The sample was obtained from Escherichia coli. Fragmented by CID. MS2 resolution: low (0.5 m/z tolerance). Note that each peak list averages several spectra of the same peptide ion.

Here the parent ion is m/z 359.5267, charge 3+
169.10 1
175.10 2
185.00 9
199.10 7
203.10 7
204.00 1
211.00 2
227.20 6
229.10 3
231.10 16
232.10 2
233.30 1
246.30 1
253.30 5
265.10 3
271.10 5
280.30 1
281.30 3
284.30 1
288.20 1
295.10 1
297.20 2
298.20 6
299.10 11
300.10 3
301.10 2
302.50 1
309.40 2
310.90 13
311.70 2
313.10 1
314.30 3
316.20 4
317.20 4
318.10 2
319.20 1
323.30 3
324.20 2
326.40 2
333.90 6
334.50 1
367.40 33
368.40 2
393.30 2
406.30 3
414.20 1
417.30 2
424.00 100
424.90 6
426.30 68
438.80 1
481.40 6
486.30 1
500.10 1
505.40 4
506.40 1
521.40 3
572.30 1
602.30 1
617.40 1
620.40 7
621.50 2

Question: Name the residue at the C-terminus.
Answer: Lysine [K].

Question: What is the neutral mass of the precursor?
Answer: Applying (m/z − 1.00728) × 3 yields 1075.558 Da.

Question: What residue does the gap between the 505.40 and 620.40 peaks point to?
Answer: Subtraction gives 115.00, which matches the residue mass of aspartate (D) (115.03).

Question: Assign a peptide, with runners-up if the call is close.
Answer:
1) DDIIDVMKK, 0.99

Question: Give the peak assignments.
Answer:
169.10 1 n/a
175.10 2 n/a
185.00 9 n/a
199.10 7 n/a
203.10 7 a2
204.00 1 n/a
211.00 2 n/a
227.20 6 n/a
229.10 3 n/a
231.10 16 b2
232.10 2 n/a
233.30 1 n/a
246.30 1 n/a
253.30 5 y4^2+
265.10 3 n/a
271.10 5 n/a
280.30 1 n/a
281.30 3 n/a
284.30 1 n/a
288.20 1 n/a
295.10 1 n/a
297.20 2 n/a
298.20 6 n/a
299.10 11 n/a
300.10 3 n/a
301.10 2 n/a
302.50 1 n/a
309.40 2 n/a
310.90 13 y5^2+
311.70 2 n/a
313.10 1 n/a
314.30 3 n/a
316.20 4 a3
317.20 4 n/a
318.10 2 n/a
319.20 1 n/a
323.30 3 n/a
324.20 2 n/a
326.40 2 n/a
333.90 6 n/a
334.50 1 n/a
367.40 33 y6^2+
368.40 2 n/a
393.30 2 n/a
406.30 3 y3
414.20 1 n/a
417.30 2 n/a
424.00 100 y7^2+
424.90 6 n/a
426.30 68 n/a
438.80 1 n/a
481.40 6 y8^2+
486.30 1 n/a
500.10 1 n/a
505.40 4 y4
506.40 1 y4 M+1
521.40 3 n/a
572.30 1 n/a
602.30 1 n/a
617.40 1 n/a
620.40 7 y5
621.50 2 y5 M+1

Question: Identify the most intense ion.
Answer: m/z 424.00, ion y7^2+, the last 7 residues (IIDVMKK), charge 2+.

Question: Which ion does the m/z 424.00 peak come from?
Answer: The peak at m/z 424.00 is assigned to y7^2+, which represents the last 7 residues (IIDVMKK), charge 2+.

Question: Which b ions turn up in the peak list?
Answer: b2.

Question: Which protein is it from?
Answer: DNA-directed RNA polymerase subunit beta (rpoB, P0A8V2), residues 423 to 431.